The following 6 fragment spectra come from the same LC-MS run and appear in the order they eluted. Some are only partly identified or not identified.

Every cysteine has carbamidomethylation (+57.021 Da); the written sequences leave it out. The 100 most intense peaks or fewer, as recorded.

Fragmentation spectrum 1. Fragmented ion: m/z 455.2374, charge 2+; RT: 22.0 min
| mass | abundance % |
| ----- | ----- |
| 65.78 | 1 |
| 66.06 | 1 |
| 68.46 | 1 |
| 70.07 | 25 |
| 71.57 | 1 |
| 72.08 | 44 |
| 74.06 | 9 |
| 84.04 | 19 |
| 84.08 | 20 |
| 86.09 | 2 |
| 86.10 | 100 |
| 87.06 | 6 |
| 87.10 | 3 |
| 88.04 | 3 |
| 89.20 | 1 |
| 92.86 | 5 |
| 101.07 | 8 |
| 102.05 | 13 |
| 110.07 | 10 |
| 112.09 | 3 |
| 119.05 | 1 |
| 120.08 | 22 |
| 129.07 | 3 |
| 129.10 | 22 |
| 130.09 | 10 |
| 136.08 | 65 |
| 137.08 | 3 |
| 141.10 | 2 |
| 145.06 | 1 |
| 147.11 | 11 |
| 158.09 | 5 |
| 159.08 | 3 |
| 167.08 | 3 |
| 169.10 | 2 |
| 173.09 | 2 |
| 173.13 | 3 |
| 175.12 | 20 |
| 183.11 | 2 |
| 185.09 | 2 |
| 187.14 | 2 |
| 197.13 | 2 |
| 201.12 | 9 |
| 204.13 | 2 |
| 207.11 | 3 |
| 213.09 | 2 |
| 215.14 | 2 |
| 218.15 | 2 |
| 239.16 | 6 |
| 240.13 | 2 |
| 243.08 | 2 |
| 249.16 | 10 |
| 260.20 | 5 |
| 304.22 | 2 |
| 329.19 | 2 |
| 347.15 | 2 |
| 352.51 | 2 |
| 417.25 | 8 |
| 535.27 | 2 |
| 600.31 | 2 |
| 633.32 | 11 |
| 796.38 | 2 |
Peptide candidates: no reliable match

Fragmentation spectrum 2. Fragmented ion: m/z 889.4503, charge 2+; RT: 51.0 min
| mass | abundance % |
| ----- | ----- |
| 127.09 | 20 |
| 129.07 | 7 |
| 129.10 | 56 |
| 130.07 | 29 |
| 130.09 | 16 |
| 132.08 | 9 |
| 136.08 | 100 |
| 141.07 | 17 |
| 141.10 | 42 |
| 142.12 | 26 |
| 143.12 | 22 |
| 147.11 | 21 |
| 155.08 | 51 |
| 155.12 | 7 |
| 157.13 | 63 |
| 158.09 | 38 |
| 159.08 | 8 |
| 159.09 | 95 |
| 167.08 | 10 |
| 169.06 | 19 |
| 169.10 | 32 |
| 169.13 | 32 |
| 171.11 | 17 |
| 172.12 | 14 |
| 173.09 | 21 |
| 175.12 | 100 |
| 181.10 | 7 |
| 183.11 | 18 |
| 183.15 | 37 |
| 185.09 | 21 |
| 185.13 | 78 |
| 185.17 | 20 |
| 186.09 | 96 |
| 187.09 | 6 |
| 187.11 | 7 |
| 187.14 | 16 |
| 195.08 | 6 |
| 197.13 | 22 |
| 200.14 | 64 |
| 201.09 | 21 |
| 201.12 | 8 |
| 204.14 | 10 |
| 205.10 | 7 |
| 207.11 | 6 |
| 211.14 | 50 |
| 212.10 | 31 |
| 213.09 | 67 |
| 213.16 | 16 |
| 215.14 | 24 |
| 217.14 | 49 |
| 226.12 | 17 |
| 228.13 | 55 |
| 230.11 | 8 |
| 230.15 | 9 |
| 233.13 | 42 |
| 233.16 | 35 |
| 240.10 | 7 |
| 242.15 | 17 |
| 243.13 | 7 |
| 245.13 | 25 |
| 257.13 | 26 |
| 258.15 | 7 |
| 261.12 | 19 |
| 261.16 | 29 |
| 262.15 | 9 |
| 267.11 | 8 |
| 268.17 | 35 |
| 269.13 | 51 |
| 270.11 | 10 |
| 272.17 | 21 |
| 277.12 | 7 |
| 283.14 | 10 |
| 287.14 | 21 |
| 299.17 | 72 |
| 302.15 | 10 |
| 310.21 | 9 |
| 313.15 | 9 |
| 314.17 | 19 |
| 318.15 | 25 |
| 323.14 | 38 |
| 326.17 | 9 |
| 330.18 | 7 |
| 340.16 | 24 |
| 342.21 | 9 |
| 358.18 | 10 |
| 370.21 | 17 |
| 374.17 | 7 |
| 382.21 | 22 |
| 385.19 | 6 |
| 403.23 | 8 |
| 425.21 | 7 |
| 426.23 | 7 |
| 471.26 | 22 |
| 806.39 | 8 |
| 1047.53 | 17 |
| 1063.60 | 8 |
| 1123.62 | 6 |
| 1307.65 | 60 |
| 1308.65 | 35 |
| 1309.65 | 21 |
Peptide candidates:
1. LANATPYGLAAYFYSR - 90%
Bonds covered: 9 of 15
Peaks accounted for:
y1: 175.12
y2: 262.15
y3: 425.21
y6: 806.39
y9: 1047.53
y11: 1307.65
b2: 185.13
b3: 299.17
b4: 370.21
b5: 471.26
y1-NH3: 158.09
a2: 157.13
a4: 342.21
int(GLA): 242.15
int(ANA): 257.13
int(NAT-H2O): 269.13
int(NAT): 287.14
int(PYG): 318.15
int(ANAT): 358.18
immonium Y: 136.08
y11 isotope: 1308.65
y11 2nd isotope: 1309.65

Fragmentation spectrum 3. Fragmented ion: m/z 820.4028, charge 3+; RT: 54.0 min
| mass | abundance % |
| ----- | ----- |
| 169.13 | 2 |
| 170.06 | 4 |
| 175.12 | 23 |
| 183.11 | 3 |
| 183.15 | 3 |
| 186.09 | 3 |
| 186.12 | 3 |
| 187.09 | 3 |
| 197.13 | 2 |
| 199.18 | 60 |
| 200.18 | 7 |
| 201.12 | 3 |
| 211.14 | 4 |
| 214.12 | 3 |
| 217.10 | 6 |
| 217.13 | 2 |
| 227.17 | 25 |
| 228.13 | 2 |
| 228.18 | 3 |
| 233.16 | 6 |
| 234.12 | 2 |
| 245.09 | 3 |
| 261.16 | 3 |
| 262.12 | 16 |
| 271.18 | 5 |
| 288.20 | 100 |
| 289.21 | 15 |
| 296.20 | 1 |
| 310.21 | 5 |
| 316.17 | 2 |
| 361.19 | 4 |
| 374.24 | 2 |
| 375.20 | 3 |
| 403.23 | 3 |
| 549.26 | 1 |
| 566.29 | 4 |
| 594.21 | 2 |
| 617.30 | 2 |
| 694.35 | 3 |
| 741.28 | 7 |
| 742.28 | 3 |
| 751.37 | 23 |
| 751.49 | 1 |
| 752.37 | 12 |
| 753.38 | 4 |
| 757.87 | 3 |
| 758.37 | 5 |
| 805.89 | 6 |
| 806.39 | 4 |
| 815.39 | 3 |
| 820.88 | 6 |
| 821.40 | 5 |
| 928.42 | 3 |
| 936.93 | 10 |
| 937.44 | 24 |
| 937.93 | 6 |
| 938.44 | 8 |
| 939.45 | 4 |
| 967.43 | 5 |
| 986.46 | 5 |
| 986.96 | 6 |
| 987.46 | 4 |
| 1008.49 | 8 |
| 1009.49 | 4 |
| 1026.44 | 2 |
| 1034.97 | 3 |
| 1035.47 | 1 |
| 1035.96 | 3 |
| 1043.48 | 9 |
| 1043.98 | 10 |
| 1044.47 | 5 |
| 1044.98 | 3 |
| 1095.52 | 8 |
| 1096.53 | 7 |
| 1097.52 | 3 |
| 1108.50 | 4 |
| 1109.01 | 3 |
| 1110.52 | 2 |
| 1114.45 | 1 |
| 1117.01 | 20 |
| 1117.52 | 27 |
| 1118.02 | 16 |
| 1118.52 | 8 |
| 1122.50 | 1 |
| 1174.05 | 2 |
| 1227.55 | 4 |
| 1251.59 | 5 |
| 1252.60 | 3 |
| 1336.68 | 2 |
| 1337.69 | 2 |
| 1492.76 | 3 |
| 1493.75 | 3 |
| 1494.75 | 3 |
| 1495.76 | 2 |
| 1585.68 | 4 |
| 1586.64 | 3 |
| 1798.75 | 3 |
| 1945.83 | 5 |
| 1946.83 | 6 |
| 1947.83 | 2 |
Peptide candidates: not identified

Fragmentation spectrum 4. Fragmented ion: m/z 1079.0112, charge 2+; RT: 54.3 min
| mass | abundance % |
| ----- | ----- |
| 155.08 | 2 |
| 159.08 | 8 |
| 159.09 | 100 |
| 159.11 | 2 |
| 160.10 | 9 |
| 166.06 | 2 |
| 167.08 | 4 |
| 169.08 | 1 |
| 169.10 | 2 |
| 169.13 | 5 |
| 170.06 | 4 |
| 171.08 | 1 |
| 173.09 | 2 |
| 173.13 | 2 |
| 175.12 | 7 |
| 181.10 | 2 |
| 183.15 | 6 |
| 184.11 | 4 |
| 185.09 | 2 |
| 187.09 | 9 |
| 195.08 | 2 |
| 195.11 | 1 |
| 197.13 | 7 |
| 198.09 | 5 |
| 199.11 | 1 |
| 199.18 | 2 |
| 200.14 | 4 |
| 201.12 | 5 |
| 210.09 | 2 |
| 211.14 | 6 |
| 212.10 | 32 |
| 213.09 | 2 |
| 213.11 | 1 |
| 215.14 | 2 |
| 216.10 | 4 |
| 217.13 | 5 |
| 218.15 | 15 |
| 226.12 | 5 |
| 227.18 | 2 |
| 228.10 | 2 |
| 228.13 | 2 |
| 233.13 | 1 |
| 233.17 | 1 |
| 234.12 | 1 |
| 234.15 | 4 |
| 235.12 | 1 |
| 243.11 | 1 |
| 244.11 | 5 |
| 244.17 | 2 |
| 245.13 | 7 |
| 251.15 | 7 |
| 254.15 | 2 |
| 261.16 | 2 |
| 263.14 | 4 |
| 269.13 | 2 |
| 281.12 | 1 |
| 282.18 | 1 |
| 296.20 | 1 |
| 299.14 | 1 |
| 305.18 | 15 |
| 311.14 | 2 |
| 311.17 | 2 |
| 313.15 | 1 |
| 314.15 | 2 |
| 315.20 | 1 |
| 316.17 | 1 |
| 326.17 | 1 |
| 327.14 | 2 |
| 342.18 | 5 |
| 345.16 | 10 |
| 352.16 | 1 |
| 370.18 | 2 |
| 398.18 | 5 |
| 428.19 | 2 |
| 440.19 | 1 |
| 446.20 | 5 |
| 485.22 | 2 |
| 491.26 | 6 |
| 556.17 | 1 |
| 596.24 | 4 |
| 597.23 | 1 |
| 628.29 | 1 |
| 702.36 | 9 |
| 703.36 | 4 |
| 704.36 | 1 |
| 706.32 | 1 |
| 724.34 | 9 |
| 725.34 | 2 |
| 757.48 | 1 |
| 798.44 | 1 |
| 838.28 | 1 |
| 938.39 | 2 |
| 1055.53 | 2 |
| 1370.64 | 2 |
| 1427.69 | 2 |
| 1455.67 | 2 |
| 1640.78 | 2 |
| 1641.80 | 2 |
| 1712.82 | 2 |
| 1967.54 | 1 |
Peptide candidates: unidentified

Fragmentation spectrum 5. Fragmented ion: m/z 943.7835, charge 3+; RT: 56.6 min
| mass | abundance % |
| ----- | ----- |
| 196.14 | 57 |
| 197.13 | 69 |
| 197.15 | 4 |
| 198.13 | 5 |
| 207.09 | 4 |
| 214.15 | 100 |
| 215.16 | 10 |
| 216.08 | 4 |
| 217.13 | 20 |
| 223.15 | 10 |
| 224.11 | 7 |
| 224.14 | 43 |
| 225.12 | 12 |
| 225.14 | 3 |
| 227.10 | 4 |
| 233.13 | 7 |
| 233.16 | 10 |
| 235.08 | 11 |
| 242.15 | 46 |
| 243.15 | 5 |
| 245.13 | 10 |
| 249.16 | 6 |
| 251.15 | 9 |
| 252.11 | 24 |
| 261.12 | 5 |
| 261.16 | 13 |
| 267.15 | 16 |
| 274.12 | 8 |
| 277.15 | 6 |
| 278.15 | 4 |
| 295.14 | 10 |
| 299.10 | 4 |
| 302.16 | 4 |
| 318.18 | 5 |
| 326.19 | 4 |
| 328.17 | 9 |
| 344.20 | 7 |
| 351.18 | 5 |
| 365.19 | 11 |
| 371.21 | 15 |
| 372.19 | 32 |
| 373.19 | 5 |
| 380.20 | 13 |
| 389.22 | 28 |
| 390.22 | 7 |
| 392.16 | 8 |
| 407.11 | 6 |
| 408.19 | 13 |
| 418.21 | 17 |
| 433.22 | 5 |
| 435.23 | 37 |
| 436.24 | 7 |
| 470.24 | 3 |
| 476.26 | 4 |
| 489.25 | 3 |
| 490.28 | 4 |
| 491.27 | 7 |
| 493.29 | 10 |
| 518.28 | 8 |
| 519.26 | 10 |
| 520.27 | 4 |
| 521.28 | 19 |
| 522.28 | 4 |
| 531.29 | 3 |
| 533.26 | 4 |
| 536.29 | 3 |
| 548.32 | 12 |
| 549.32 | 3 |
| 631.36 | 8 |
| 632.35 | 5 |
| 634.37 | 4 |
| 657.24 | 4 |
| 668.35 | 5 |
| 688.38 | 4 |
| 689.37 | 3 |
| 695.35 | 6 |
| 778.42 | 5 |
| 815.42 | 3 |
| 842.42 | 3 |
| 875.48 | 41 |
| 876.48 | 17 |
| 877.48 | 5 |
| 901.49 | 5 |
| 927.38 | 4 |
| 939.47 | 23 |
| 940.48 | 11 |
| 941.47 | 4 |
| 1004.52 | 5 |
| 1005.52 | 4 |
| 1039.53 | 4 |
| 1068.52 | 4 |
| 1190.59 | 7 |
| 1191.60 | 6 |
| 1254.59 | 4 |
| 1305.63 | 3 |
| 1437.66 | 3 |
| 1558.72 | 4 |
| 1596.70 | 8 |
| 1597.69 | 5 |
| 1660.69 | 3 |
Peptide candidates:
1. QLFFLGVNHICMDWEPFM[Oxidation]LPYR - 99%
Bonds covered: 11 of 21
Peaks accounted for:
y3: 435.23
y4: 548.32
y5: 695.35
y6: 842.42
y7: 939.47
y7++: 470.24
y8: 1068.52
y9: 1254.59
y12: 1660.69
b2: 242.15
b3: 389.22
b4: 536.29
y3-NH3: 418.21
y4-NH3: 531.29
y6-CH4SO: 778.42
y7-CH4SO: 875.48
y8-CH4SO: 1004.52
y9-CH4SO: 1190.59
y10-CH4SO: 1305.63
y12-CH4SO: 1596.70
b2-H2O: 224.14
b2-NH3: 225.12
b3-H2O: 371.21
b3-NH3: 372.19
b4-H2O: 518.28
b4-NH3: 519.26
b5-H2O: 631.36
b6-H2O: 688.38
b6-NH3: 689.37
b8-H2O: 901.49
b9-NH3: 1039.53
b9-NH3++: 520.27
b13-NH3: 1558.72
a2: 214.15
int(PF-CO): 217.13
int(HI-CO): 223.15
int(NH-CO): 224.11
int(EP): 227.10
int(M[Oxidation]L-CO): 233.13
int(LF-CO): 233.16
int(PF): 245.13
int(HI): 251.15
int(NH): 252.11
int(M[Oxidation]L): 261.12
int(LF): 261.16
int(FF-CO): 267.15
int(IC): 274.12
int(FF): 295.14
int(FLG): 318.18
int(VNH): 351.18
int(NHI): 365.19
int(PFM[Oxidation]): 392.16
int(CMD): 407.11
int(FM[Oxidation]L): 408.19
a2 isotope: 215.16
b2-H2O isotope: 225.14
b2 isotope: 243.15
b3-NH3 isotope: 373.19
b3 isotope: 390.22
y3 isotope: 436.24
y4 isotope: 549.32
y7-CH4SO isotope: 876.48
y7-CH4SO 2nd isotope: 877.48
y7 isotope: 940.48
y7 2nd isotope: 941.47
y8-CH4SO isotope: 1005.52
y9-CH4SO isotope: 1191.60

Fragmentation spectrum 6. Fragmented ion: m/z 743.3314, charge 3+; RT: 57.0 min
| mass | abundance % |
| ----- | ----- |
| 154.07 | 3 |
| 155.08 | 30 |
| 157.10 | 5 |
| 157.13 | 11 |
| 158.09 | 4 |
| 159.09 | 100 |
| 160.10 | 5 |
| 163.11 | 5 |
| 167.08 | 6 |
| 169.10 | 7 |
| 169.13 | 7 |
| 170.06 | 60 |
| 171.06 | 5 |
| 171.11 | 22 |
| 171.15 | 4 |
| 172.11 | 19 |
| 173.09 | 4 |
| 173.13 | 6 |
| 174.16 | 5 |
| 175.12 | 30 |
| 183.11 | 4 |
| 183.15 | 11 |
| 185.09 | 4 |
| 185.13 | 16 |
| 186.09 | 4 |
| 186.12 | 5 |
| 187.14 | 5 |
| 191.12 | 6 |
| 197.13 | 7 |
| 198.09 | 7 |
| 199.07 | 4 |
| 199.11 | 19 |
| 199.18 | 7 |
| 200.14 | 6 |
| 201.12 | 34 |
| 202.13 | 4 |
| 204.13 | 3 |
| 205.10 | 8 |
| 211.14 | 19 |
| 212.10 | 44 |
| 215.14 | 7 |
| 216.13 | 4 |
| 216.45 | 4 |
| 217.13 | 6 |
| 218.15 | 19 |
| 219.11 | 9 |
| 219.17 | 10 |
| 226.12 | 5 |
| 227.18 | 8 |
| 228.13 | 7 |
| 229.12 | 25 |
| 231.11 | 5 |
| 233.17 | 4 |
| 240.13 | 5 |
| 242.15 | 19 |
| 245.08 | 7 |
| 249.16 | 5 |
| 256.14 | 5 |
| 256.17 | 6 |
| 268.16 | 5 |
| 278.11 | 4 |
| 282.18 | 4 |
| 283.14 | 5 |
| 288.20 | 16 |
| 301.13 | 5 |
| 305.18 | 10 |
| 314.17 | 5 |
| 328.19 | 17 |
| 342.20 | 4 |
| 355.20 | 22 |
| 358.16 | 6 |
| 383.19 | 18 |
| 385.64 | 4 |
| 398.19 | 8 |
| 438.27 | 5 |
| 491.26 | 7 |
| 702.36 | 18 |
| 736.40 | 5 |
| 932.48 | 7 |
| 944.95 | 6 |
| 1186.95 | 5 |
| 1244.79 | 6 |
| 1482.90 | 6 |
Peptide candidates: none found

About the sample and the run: Microbial communities from a methane-fed bioreactor using selenate as the electron acceptor were studied to link community members to methane oxidation and selenate reduction. Metagenomes from biological replicates served as the protein database for metaproteomic detection of expressed proteins. Sample details: organism: bioreactor microbial community (Methylocystis, Pseudoxanthomonas, Meiothermus); treatment: methane with selenate as electron acceptor. Cleaved with trypsin. The mass spectrometer used was Q Exactive Plus, with HCD as the fragmentation method.